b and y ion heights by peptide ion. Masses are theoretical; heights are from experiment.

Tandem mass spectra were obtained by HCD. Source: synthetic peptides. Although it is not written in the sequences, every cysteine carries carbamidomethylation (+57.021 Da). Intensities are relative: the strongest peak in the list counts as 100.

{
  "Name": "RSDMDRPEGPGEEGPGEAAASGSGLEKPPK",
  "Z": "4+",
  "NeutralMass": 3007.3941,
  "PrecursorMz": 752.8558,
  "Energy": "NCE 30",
  "peak_list": [[147.11, 4, "y1"], [244.17, 9, "y2"], [341.22, 62, "y3"], [359.17, 6, "b3"], [381.17, 5, "b6 2+"], [381.17, 5, "b10 3+"], [384.73, 8, "y7 2+"], [428.25, 9, "y8 2+"], [456.76, 25, "y9 2+"], [469.31, 11, "y4"], [494.22, 6, "b8 2+"], [500.28, 21, "y10 2+"], [505.22, 6, "b14 3+"], [522.73, 5, "b9 2+"], [535.80, 22, "y11 2+"], [537.57, 8, "b15 3+"], [556.57, 8, "b16 3+"], [571.31, 13, "y12 2+"], [598.36, 8, "y5"], [599.59, 39, "b17 3+"], [599.77, 5, "b11 2+"], [605.23, 7, "b5"], [606.83, 14, "y13 2+"], [623.27, 30, "b18 3+"], [646.95, 14, "b19 3+"], [664.29, 29, "b12 2+"], [699.64, 8, "b21 3+"], [728.81, 39, "b13 2+"], [757.32, 100, "b14 2+"], [768.46, 21, "y7"], [834.36, 44, "b16 2+"], [855.49, 12, "y8"], [898.88, 85, "b17 2+"], [912.51, 51, "y9"], [934.40, 66, "b18 2+"], [969.92, 43, "b19 2+"], [999.55, 62, "y10"], [1005.43, 23, "b20 2+"], [1011.49, 5, "y22 2+"], [1048.95, 5, "b21 2+"], [1070.58, 31, "y11"], [1141.62, 12, "y12"], [1149.49, 6, "b24 2+"], [1270.55, 6, "b26 2+"]]
}

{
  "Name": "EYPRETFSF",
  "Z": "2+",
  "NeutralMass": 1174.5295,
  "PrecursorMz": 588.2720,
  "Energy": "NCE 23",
  "peak_list": [[166.09, 65, "y1"], [253.12, 86, "y2"], [293.11, 27, "b2"], [388.68, 1, "b6 2+"], [400.19, 9, "y3"], [442.22, 37, "y7 2+"], [462.22, 3, "b7 2+"], [501.23, 2, "y4"], [505.73, 12, "b8 2+"], [523.75, 3, "y8 2+"], [546.27, 1, "b4"], [630.28, 1, "y5"], [675.31, 2, "b5"], [776.36, 9, "b6"], [786.38, 3, "y6"], [883.43, 100, "y7"], [923.43, 38, "b7"], [1010.46, 28, "b8"], [1046.49, 1, "y8"]]
}

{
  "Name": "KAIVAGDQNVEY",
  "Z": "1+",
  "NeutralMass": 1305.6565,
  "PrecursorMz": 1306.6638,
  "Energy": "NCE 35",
  "peak_list": [[200.14, 16, "b2"], [311.12, 4, "y2"], [313.22, 40, "b3"], [412.29, 67, "b4"], [483.33, 86, "b5"], [540.35, 26, "b6"], [655.38, 100, "b7"], [783.44, 43, "b8"], [895.38, 8, "y8"], [897.48, 59, "b9"], [994.45, 4, "y9"], [996.55, 54, "b10"], [1125.59, 34, "b11"]]
}

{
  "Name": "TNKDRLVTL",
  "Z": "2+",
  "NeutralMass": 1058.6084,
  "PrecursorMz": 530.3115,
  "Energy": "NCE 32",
  "peak_list": [[132.10, 36, "y1"], [216.10, 36, "b2"], [233.15, 100, "y2"], [308.16, 9, "b5 2+"], [332.22, 2, "y3"], [344.19, 2, "b3"], [364.71, 23, "b6 2+"], [414.24, 44, "b7 2+"], [422.77, 27, "y7 2+"], [459.22, 5, "b4"], [464.76, 28, "b8 2+"], [479.79, 29, "y8 2+"], [601.40, 20, "y5"], [615.32, 13, "b5"], [716.43, 77, "y6"], [728.40, 25, "b6"], [827.47, 91, "b7"], [844.53, 100, "y7"], [928.52, 7, "b8"], [958.57, 10, "y8"]]
}

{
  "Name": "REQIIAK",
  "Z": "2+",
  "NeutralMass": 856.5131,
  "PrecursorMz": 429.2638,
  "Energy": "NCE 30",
  "peak_list": [[147.11, 65, "y1"], [218.15, 54, "y2"], [264.15, 3, "b4 2+"], [286.15, 3, "b2"], [331.23, 8, "y3"], [414.21, 37, "b3"], [527.29, 100, "b4"], [572.38, 2, "y5"], [640.38, 83, "b5"], [711.41, 69, "b6"]]
}

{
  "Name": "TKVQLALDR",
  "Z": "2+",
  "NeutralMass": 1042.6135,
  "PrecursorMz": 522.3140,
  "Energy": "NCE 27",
  "peak_list": [[175.12, 10, "y1"], [230.15, 44, "b2"], [290.15, 2, "y2"], [294.18, 2, "y5 2+"], [329.22, 23, "b3"], [403.23, 5, "y3"], [407.74, 2, "y7 2+"], [457.28, 3, "b4"], [471.79, 17, "y8 2+"], [474.27, 18, "y4"], [570.36, 5, "b5"], [587.35, 23, "y5"], [641.40, 2, "b6"], [715.41, 53, "y6"], [754.48, 1, "b7"], [814.48, 100, "y7"], [869.51, 4, "b8"]]
}